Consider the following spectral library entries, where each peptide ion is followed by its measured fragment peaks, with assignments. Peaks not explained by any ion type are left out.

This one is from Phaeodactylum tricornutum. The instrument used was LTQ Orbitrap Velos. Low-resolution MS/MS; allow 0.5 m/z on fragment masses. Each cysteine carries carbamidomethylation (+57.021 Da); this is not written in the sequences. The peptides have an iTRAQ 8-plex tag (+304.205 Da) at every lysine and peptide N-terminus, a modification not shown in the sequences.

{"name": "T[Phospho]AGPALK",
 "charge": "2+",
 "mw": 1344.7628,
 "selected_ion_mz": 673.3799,
 "Mz": [366.7,395.2,430.7,451.3,452.3,486.3,564.4,565.4,714.4,732.4,733.4,789.4,860.5],
 "abundance": [190,236,218,999,124,643,542,67,150,383,98,286,131],
 "ion": ["y4++","y5++","y6++","y1","y1 13C","b1","y2","y2 13C","y4-H2O","y4","y4 13C","y5","y6"]}
Reliability: probable, 90%